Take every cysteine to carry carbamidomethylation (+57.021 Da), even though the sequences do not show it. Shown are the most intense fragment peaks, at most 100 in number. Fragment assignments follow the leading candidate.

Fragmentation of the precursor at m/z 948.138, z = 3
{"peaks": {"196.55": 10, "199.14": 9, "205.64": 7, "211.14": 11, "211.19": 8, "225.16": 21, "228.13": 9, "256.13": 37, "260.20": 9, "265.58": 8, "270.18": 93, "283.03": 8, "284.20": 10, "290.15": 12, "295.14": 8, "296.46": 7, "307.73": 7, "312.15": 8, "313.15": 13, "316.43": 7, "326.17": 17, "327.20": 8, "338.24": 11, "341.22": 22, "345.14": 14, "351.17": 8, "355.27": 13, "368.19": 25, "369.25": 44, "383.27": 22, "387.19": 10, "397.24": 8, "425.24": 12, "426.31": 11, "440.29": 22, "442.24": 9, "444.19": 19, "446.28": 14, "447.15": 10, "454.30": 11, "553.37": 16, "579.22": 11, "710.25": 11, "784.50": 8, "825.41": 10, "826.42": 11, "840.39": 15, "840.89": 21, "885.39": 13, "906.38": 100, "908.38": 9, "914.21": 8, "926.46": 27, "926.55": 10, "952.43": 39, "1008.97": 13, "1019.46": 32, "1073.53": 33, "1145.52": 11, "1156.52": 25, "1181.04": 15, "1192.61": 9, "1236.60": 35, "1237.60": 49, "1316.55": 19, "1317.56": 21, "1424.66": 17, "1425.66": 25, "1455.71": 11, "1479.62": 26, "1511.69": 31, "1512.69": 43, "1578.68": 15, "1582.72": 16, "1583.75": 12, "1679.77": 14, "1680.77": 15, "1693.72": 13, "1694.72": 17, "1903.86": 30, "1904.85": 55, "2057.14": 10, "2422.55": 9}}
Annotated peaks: 290.15 -> y2 +DR, 579.22 -> y4 +CE, 710.25 -> y5 +M, 906.38 -> y7 +PV, 1019.46 -> y8 +L, 1156.52 -> y9 +H, 1316.55 -> y10 +C, 1479.62 -> y11 +Y, 1578.68 -> y12 +V, 1693.72 -> y13 +D, 1903.86 -> y15 +PI, 952.43 -> y15++, 1008.97 -> y16++ +L, 1145.52 -> y19++ +GDT, 1181.04 -> y20++ +A, 270.18 -> b3 +GIV, 369.25 -> b4 +V, 553.37 -> b6 +LA, 284.20 -> internal VLA, 326.17 -> internal PID, 341.22 -> internal VLAG, 345.14 -> internal AGDT, 383.27 -> internal VVLA, 387.19 -> internal GDTL, 425.24 -> internal PIDV, 1317.56 -> y10 iso1, 1694.72 -> y13 iso1, 1904.85 -> y15 iso1
Best candidate: GIVVLAGDTLPIDVYCHLPVMCEDR
How sure: secure
Mods: only the fixed ones; Molecular formula: C124H200N32O38S3; Intensity explained: 47%; Bonds covered: 16 of 24; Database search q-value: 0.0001; Neutral mass: 2841.392 Da; Residues whose order the peaks leave open: G1-V3, G7-T9, P11-I12, P19-V20, C22-E23, D24-R25
Probably mixed in: DVPASGMYFTSYEWLK (2+, m/z 947.44): 260.20 -> y2, 312.15 -> b3, 446.28 -> y3, 825.41 -> y6, 926.46 -> y7, 1073.53 -> y8, 1236.60 -> y9, 1424.66 -> y11, 1511.69 -> y12, 1582.72 -> y13, 1679.77 -> y14

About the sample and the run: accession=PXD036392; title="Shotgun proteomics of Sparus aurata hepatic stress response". Species of origin: Sparus aurata. The sample: material: liver; trial: net handling; time: 45 days. For digestion, trypsin was used. MS used: Q Exactive.